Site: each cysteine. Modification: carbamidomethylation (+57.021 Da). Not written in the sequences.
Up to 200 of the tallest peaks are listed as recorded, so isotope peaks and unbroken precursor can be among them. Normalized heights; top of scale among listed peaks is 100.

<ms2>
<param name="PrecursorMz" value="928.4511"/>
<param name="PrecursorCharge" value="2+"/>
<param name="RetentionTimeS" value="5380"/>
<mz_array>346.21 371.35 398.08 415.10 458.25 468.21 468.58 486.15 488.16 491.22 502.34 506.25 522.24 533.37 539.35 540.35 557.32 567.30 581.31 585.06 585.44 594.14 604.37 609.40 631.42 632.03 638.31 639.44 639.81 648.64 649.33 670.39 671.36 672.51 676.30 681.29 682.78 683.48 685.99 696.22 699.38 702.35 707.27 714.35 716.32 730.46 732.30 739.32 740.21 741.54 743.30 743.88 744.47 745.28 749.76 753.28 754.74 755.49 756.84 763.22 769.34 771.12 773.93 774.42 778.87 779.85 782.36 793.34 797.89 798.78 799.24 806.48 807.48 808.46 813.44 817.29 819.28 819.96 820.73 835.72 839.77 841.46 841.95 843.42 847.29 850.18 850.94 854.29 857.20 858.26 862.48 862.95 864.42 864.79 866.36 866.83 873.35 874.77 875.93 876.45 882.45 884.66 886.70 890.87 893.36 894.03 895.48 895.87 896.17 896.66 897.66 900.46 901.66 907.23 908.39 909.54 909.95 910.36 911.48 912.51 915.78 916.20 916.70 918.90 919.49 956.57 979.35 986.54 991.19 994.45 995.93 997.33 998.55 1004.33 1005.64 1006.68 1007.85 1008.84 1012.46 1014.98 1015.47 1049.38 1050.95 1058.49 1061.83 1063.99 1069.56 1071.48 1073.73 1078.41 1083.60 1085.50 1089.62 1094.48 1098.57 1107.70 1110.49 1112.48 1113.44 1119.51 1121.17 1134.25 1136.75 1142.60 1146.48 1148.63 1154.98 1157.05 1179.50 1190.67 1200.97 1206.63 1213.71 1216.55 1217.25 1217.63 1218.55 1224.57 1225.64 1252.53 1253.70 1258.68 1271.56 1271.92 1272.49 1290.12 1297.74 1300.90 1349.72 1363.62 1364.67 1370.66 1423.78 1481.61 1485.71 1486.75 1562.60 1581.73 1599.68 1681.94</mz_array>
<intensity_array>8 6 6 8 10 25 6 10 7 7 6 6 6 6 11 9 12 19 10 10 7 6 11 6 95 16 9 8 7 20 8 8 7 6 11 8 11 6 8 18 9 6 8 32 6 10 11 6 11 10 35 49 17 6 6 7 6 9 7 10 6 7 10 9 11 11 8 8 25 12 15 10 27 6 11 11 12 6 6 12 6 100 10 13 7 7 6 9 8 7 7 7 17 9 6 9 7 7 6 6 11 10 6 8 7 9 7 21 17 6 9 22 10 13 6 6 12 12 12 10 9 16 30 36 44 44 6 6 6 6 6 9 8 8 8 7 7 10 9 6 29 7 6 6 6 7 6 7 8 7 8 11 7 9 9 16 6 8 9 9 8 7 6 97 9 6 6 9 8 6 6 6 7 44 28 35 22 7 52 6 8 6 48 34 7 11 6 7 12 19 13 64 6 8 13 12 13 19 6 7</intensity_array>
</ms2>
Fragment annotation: y4 346.21, y7 631.42, y8 744.47, y9 841.46, y10 956.57, y11 1085.50, y12 1142.60, y13 1271.56, y14 1370.66, y14^2 685.99, y15^2 778.87, y16^2 807.48, b4 486.15, b5 585.44, b6 714.35, b8 900.46, b9 1015.47, b10 1112.48, b11 1225.64, b15 1581.73, y13-H2O 1253.70, b4-H2O 468.21, b5-H2O 567.30, b8-H2O 882.45, b10-H2O 1094.48, a4 458.25, a5 557.32, precursor-H2O^2 919.49, y8 13C 745.28
Proposed peptide: ELGWVEGEDPLPSTAGAK - 99%
Modifications: none
Elemental formula: C82H126N20O29
Calculated monoisotopic mass: 1854.9000 Da
Bonds covered: 12 of 17
Protein: PH domain-containing protein (AB1Y20_010556, A0AB34IPL7)
Measured neutral mass: 1854.888 Da
Order not fixed by the main ion series: E1-L2, P12-T14, G16-K18

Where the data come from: Derived from Prymnesium parvum. Sample details: strain: 12B1; material: lyophilized cell pellet; extract: tryptic peptides (urea/SDS lysate). enzyme=trypsin. How were the spectra acquired? On Orbitrap Fusion, using CID. Fragment m/z values are accurate only to about 0.5.